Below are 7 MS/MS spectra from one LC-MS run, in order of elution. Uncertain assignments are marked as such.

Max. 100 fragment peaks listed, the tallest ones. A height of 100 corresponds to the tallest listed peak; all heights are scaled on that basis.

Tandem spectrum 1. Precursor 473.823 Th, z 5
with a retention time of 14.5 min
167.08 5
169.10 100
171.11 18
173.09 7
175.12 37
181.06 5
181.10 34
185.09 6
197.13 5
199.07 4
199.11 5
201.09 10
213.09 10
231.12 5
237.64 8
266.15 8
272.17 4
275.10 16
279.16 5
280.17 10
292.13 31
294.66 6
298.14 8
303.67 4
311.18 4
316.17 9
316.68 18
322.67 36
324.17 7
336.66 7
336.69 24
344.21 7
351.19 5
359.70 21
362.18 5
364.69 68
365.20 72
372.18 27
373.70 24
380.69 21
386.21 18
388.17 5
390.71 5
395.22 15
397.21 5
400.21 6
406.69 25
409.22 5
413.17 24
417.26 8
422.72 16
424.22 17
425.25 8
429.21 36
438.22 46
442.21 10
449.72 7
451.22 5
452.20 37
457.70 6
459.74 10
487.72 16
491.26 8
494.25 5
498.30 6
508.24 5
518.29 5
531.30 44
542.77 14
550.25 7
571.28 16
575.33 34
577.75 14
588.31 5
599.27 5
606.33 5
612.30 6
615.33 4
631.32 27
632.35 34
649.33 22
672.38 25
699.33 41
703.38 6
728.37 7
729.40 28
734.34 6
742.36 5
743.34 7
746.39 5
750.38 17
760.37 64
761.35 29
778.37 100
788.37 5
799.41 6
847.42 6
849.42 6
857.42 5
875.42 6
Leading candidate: YQEEM[+15.9949]KHYVPAEDPTGGGK[+57.0215]R (outside chance) / YQEEMKH[+15.9949]YVPAEDPTGGGK[+57.0215]R (outside chance)
The fragments leave the site open.
Peak assignments, assuming the first:
y1 175.12
y4 2+ 237.64
y5 2+ 266.15
b2-NH3 275.10
b2 292.13
internal PAE 298.14
y6 2+ 316.68
y7 2+ 365.20
internal PAED 413.17
y3 417.26
y8 2+ 422.72
y5 531.30
y11 2+ 571.28
y12-NH3 2+ 612.30
y6-NH3 615.33
y6 632.35
y7 729.40

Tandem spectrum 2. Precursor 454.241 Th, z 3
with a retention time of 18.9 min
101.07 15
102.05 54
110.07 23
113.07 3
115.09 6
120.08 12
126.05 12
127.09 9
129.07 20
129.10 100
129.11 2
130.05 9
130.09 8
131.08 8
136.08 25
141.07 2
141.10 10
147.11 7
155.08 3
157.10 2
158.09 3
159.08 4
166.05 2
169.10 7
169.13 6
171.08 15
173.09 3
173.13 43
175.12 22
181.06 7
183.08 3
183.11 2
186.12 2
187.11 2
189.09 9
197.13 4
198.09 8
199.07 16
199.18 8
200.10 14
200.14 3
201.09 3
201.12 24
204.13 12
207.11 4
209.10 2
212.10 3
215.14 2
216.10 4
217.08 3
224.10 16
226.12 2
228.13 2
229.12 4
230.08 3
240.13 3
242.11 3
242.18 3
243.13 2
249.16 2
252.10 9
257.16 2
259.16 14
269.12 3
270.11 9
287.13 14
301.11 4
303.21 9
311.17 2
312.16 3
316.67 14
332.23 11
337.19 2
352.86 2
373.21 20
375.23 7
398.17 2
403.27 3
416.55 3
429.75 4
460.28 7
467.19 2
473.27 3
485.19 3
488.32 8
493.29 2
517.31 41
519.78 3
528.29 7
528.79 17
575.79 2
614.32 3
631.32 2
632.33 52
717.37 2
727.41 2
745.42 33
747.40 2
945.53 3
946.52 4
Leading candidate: ESAQSIIDGGAK[+57.0215]K (favoured)
Peak assignments:
imm(Q) 101.07
a1 102.05
y1-H2O 129.10
y1-NH3 130.09
y1 147.11
a2 189.09
b2-H2O 199.07
b2 217.08
internal DGG 230.08
y5 2+ 259.16
b3-H2O 270.11
internal DGGA 301.11
y6 2+ 316.67
y2 332.23
y7 2+ 373.21
b4-H2O 398.17
y3 403.27
y8 2+ 429.75
y4 460.28
y9 2+ 473.27
b5-H2O 485.19
y5 517.31
y10-H2O 2+ 528.29
y10-NH3 2+ 528.79
y6-H2O 614.32
y6 632.33
y7-H2O 727.41
y7 745.42
y9 945.53
y9 isotope 946.52

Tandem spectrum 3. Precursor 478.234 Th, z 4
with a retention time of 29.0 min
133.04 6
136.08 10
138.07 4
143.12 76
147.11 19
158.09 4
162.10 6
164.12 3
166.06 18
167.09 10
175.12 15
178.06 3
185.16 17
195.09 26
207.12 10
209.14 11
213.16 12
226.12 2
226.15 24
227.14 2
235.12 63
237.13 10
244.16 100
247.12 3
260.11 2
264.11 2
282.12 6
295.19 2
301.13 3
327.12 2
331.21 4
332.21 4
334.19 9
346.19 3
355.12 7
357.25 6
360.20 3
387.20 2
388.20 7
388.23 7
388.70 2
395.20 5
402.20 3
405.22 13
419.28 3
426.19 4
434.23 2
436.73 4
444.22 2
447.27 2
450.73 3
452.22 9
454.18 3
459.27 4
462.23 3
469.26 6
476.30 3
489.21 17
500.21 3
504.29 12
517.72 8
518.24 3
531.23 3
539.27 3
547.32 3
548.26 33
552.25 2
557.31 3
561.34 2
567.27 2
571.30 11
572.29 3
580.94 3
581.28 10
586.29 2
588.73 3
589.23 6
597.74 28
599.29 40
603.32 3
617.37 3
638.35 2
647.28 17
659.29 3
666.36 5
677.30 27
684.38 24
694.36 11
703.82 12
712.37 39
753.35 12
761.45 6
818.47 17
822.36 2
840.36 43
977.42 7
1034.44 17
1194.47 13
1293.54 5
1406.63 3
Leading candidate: [+57.0215]-IPHVIVC[+57.0215]GHYEC[+57.0215]GGVR (uncertain) / IPH[+57.0215]VIVC[+57.0215]GHYEC[+57.0215]GGVR (outside chance)
The fragments leave the site open.
Peak assignments, assuming the first:
imm(C(cam)) 133.04
imm(Y) 136.08
a1 143.12
y1-NH3 158.09
y1 175.12
y3 331.21
internal PHV 334.19
internal C[+57.0215]GH 355.12
y4 388.23
b3 405.22
internal PHVI 447.27
internal VC[+57.0215]GH 454.18
a4 476.30
y8 2+ 489.21
b4 504.29
y9 2+ 517.72
y5-NH3 531.23
y5 548.26
y10-H2O 2+ 588.73
y10-NH3 2+ 589.23
y10 2+ 597.74
b5 617.37
y11 2+ 647.28
y6-H2O 659.29
y6 677.30
y12 2+ 703.82
y13 2+ 753.35
y7 840.36
y8 977.42
y9 1034.44
y10 1194.47
y11 1293.54
y12 1406.63

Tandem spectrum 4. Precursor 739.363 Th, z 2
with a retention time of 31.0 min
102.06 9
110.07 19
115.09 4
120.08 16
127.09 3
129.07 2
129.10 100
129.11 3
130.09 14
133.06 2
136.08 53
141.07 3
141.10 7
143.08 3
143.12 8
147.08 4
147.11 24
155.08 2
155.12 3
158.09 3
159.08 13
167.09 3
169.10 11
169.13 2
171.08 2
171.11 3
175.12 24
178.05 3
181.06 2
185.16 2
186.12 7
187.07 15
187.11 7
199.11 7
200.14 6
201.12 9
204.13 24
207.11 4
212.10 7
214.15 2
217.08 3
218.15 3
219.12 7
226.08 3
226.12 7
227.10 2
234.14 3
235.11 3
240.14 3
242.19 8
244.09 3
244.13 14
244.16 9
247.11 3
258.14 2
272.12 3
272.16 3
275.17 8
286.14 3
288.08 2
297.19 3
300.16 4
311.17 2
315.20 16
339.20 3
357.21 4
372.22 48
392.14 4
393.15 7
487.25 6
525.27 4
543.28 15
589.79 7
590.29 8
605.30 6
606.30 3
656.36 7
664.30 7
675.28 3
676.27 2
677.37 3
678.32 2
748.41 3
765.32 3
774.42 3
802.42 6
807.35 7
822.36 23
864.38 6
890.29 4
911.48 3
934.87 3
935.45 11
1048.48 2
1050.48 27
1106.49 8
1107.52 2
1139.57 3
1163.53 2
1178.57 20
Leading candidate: DAIKDIGYDD[+57.0215]PAK (favoured)
Peak assignments:
y1-H2O 129.10
y1-NH3 130.09
imm(Y) 136.08
y1 147.11
a2 159.08
b2 187.07
y2-H2O 200.14
y2-NH3 201.12
y2 218.15
a3 272.16
internal DIG 286.14
y3-H2O 297.19
b3 300.16
y3 315.20
internal IKD 357.21
y4 487.25
b5-H2O 525.27
b5 543.28
y10 2+ 589.79
y10 2+ isotope 590.29
b6 656.36
y7 822.36
y8 935.45
y9 1050.48
b10 1163.53
y10 1178.57

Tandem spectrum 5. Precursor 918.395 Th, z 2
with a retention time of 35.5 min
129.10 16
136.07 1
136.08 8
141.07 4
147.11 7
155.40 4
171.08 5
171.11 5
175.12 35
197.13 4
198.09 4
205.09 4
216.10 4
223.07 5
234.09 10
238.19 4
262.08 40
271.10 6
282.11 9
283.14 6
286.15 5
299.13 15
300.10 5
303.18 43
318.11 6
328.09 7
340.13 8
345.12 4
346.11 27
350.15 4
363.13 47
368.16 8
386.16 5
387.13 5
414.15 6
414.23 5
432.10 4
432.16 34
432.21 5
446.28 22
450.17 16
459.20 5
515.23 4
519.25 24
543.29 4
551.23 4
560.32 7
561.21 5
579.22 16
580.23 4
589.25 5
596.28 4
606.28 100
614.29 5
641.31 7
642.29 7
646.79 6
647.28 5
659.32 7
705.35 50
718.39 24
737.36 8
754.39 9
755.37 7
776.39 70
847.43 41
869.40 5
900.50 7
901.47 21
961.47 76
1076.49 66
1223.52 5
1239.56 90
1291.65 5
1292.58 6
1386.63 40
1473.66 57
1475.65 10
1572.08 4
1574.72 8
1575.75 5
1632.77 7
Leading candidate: [+57.0215]-M[+15.9949]GTSFYDNAAVSSEQR (favoured)
Peak assignments:
imm(Y) 136.08
internal AV 171.11
y1 175.12
b2-CH4SO 198.09
a2 234.09
b2 262.08
y2-NH3 286.15
b3-CH4SO 299.13
y2 303.18
b3-H2O 345.12
b3 363.13
b4-CH4SO 386.16
b4-H2O 432.16
y3 432.21
b4 450.17
y4 519.25
b5-H2O 579.22
y5-NH3 589.25
y5 606.28
y6 705.35
y7 776.39
y8 847.43
y9 961.47
y10 1076.49
y11 1239.56
y12 1386.63
y13 1473.66
y14 1574.72

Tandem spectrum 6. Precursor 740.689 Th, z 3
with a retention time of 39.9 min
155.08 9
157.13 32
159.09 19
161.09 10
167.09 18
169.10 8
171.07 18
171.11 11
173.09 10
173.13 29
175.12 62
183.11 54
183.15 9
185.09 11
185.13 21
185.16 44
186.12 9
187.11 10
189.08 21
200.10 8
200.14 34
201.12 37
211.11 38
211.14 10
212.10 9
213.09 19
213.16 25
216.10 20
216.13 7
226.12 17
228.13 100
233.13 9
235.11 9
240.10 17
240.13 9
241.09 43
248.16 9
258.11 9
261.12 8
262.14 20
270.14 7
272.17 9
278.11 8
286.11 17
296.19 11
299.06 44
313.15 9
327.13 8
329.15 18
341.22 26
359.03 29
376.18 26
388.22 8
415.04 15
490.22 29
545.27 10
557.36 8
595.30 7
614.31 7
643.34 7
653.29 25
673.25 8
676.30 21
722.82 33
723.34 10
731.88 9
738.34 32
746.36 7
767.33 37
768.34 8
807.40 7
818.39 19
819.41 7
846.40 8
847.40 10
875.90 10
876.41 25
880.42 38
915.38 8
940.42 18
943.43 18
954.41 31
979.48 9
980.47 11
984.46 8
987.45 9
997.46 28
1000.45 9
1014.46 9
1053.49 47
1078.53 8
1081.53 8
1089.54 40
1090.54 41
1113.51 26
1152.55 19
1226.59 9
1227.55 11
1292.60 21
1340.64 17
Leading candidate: LNLEDNDRD[+57.0215]VVINYNNDK (outside chance) / LNLEDND[+57.0215]RDVVINYNNDK (outside chance)
The fragments leave the site open.
Peak assignments, assuming the first:
a2 200.14
b2-NH3 211.11
b2 228.13
y2 262.14
b3 341.22
y3 376.18
y4 490.22
y5 653.29
y6 767.33
y13 2+ 818.39
y14 2+ 875.90
y7 880.42
y15 2+ 940.42
y8 979.48
y9 1078.53
b11 1340.64

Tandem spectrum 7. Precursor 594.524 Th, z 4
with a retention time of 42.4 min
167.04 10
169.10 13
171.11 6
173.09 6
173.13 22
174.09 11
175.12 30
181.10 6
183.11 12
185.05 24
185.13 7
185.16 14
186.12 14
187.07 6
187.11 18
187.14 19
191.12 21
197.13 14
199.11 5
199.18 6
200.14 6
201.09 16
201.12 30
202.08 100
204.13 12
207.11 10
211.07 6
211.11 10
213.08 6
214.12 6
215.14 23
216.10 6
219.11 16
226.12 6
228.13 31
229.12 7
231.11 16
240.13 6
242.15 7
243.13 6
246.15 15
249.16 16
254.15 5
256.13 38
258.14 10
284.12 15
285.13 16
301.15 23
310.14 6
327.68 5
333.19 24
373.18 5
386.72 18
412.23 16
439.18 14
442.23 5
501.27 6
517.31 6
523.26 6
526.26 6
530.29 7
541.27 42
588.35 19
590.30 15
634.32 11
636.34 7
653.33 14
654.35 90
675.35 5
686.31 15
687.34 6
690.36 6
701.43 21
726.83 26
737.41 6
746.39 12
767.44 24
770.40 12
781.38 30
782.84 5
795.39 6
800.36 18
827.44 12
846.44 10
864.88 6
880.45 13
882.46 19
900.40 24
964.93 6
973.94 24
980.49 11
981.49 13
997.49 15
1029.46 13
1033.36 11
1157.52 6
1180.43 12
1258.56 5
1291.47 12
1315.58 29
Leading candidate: SNVQFAEFHGTC[+57.0215]DDILEH[+57.0215]AK (favoured) / SNVQFAEFHGTC[+57.0215]DDILEHAK[+57.0215] (outside chance)
The fragments leave the site open.
Peak assignments, assuming the first:
internal AE-CO 173.09
a2 174.09
y4 3+ 181.10
b2-NH3 185.05
internal NV-CO 186.12
internal FA-CO 191.12
y2-H2O 200.14
internal AE 201.09
y2-NH3 201.12
b2 202.08
internal NV 214.12
internal LE-CO 215.14
internal FA 219.11
internal VQ 228.13
internal DI 229.12
internal LE 243.13
b3-NH3 284.12
internal FH 285.13
b3 301.15
y5 2+ 327.68
y3 412.23
y4-H2O 523.26
y4 541.27
y5-H2O 636.34
y5 654.35
y12 2+ 726.83
y6 767.44
y13 2+ 800.36
y14 2+ 864.88
y7 882.46
y15 2+ 900.40
y16-H2O 2+ 964.93
y16 2+ 973.94
y8 997.49
y17-NH3 2+ 1029.46
y9 1157.52
y10 1258.56
y11 1315.58

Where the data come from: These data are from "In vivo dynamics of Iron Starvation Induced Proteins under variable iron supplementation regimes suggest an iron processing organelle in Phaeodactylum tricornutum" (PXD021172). The sample is from Phaeodactylum tricornutum. Recorded for this sample: material: cells. Proteolysis was carried out with trypsin. Recorded on Q Exactive Plus.